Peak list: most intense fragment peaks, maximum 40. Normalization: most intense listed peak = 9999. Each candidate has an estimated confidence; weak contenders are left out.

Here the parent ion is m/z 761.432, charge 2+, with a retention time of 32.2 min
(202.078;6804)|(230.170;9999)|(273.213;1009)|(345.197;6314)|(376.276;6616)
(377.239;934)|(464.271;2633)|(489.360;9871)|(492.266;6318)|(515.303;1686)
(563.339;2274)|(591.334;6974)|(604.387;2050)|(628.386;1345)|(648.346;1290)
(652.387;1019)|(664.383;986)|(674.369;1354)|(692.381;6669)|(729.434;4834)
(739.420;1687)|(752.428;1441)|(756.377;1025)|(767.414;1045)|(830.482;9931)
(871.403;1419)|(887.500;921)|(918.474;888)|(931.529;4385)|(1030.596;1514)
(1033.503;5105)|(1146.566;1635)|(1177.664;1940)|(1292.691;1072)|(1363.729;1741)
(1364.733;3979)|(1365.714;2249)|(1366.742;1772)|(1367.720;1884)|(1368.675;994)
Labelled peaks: 230.170 is whole tag; 345.197 is b1; 376.276 is y1; 464.271 is a2; 489.360 is y2; 492.266 is b2; 563.339 is a3; 591.334 is b3; 604.387 is y3; 664.383 is a4; 674.369 is b4-H2O; 692.381 is b4; 752.428 is precursor-H2O++; 830.482 is y5; 918.474 is b6; 931.529 is y6; 1030.596 is y7; 1033.503 is b7; 1177.664 is y8
Peptide: (tmt)-DFVTPEDIK(tmt)
Estimated confidence: confident
Modified residues: a TMT 6/10/11-plex tag on the N-terminus and a TMT 6/10/11-plex tag on K9
Molecular formula: C64[13C]8H114N12[15N]2O21
Calculated monoisotopic mass: 1520.8492 Da
Intensity explained: 68%
Bonds covered: 7 of 8
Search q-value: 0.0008

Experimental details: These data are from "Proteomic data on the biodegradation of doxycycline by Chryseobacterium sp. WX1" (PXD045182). The sample comes from Chryseobacterium sp. P567. Experimental condition: strain: WX1; material: cells; time: 24 h; medium: doxycycline degradation medium. Enzymatic digestion was performed using trypsin. Instrument: Orbitrap Exploris 480; fragmentation: HCD.